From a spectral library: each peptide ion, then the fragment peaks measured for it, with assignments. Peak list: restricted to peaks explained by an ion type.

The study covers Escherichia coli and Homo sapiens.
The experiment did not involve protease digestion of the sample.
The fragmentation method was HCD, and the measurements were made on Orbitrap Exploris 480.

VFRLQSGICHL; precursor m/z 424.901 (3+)
110.071 <999> = Imm-H
120.081 <769> = Imm-F
132.102 <268> = y(1)
213.081 <123> = CH-CO internal
219.150 <143> = a(2)
241.076 <135> = CH internal
251.150 <89> = y(2)-H2O
269.161 <347> = y(2)
276.182 <82> = FR-CO internal
304.177 <368> = FR internal
372.170 <207> = y(3)
403.246 <81> = b(3)
513.779 <184> = y(9)++
542.277 <117> = y(5)
545.322 <115> = FRLQ internal
578.307 <86> = y(10)-H2O++
578.803 <203> = y(10)-NH3++
587.318 <859> = y(10)++
629.304 <160> = y(6)
Est. probability: 99%

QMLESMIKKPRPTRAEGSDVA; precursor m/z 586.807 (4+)
189.124 <228> = y(2)
232.111 <425> = a(2)
242.095 <308> = b(2)-H2O
260.105 <278> = b(2)
582.307 <481> = precursor-H2O++++
582.552 <627> = precursor-NH3++++
582.804 <528> = precursor-NH3++++ isotope
614.998 <594> = y(17)+++
628.327 <404> = y(12)++
633.002 <619> = b(16)+++
652.014 <396> = b(17)+++
658.016 <513> = y(18)+++
692.369 <450> = y(13)++
695.708 <922> = y(19)+++
719.384 <668> = b(19)+++
739.397 <258> = y(20)+++
756.421 <925> = y(14)++
812.960 <458> = y(15)++
878.481 <352> = y(16)++
921.992 <770> = y(17)++
949.003 <999> = b(16)++
986.517 <489> = y(18)++
Est. probability: 99%

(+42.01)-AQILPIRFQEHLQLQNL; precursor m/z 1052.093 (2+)
110.071 <376> = Imm-H
114.055 <132> = b(1)
120.081 <350> = Imm-F
214.119 <79> = a(2)
242.115 <999> = b(2)
242.151 <252> = QI internal
246.146 <85> = y(2)
327.204 <118> = a(3)
355.198 <835> = b(3)
356.196 <257> = y(3)-H2O
357.175 <107> = y(3)-NH3
370.209 <83> = QLQ internal
374.206 <101> = y(3)
468.287 <151> = b(4)
688.380 <538> = b(11)++
744.922 <319> = b(12)++
745.421 <325> = b(12)++ isotope
808.950 <988> = b(13)++
865.495 <497> = y(7)
929.522 <321> = b(15)++
986.542 <206> = b(16)++
987.041 <555> = y(16)-NH3++
1043.576 <344> = precursor-NH3++
1109.652 <168> = b(9)
1238.690 <536> = b(10)
1375.750 <391> = b(11)
1488.833 <393> = b(12)
1616.904 <162> = b(13)
1617.886 <166> = y(13)-H2O
1635.905 <407> = y(13)
1730.965 <77> = y(14)-H2O
Est. probability: 99%

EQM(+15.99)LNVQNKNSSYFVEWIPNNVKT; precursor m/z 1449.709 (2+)
159.092 <18> = Imm-W
212.103 <31> = PN internal
248.161 <46> = y(2)
258.108 <24> = b(2)
326.146 <132> = PNN internal
375.169 <13> = M(+15.99)LN internal
387.133 <79> = b(3)-H2O
405.144 <30> = b(3)
425.214 <258> = PNNV internal
461.272 <35> = y(4)
500.215 <17> = b(4)-H2O
518.226 <14> = b(4)
553.309 <115> = PNNVK internal
575.315 <24> = y(5)
614.260 <22> = b(5)-H2O
615.249 <15> = b(5)-NH3
632.272 <22> = b(5)
654.358 <40> = y(6)-H2O
655.343 <88> = y(6)-NH3
667.340 <20> = b(6)-CH4SO
672.368 <999> = y(6)
713.328 <52> = b(6)-H2O
731.339 <58> = b(6)
785.452 <132> = y(7)
842.374 <16> = b(7)-NH3
859.400 <16> = b(7)
956.424 <15> = b(8)-NH3
964.449 <15> = b(16)++
971.531 <78> = y(8)
1100.573 <90> = y(9)
1197.563 <18> = b(10)-H2O
1199.639 <36> = y(10)
1215.585 <20> = b(10)
1302.615 <15> = b(11)
1346.712 <35> = y(11)
1417.709 <117> = precursor-CH4SO++
1418.204 <223> = precursor-CH4SO++ isotope
1440.704 <34> = precursor-H2O++
1441.200 <98> = precursor-NH3++
1509.779 <14> = y(12)
1596.793 <22> = y(13)
1683.833 <19> = y(14)
1797.891 <22> = y(15)
Est. probability: 99%